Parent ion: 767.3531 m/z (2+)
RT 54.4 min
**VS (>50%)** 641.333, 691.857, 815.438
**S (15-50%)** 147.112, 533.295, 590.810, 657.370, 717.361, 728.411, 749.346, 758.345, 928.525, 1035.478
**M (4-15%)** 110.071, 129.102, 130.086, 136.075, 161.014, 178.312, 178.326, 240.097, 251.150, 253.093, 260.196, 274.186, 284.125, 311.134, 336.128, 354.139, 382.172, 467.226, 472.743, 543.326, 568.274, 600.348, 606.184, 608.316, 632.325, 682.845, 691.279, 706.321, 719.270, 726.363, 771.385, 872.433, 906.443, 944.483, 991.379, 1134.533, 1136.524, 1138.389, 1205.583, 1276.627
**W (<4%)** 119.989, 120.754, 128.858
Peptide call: C[+47.9847]TTDHISAGGPWLK (confidence 90%)
Modifications: trioxidation on C1; Formula: C65H100N18O23S; Monoisotopic mass: 1532.6929 Da; Precursor error: -0.8 ppm; Share of listed intensity explained: 71%; Measured neutral mass: 1532.692 Da; Stretches of unproven order: P11-W12
Assigned peaks:
m/z 110.071: immonium H
m/z 129.102: y(1)-H2O
m/z 130.086: y(1)-NH3
m/z 147.112: y(1)
m/z 251.150: HI internal
m/z 253.093: DH internal
m/z 260.196: y(2)
m/z 336.128: TDH-H2O internal
m/z 354.139: TDH internal
m/z 467.226: TDHI internal
m/z 533.295: y(10)++
m/z 543.326: y(4)
m/z 590.810: y(11)++
m/z 600.348: y(5)
m/z 606.184: b(5)
m/z 632.325: y(12)-H2O++
m/z 641.333: y(12)++
m/z 657.370: y(6)
m/z 682.845: y(13)-H2O++
m/z 691.857: y(13)++
m/z 719.270: b(6)
m/z 728.411: y(7)
m/z 758.345: precursor-H2O++
m/z 815.438: y(8)
m/z 928.525: y(9)
m/z 991.379: b(10)

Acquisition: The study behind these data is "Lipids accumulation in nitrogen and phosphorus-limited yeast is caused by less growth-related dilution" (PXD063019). The study covers Yarrowia lipolytica and Rhodotorula toruloides. Sample conditions: strain: IFO0880; material: cells; method: label-free data-dependent acquisition, Orbitrap Fusion Lumos. Digestion of the proteins employed trypsin. Tandem mass spectra were obtained by HCD.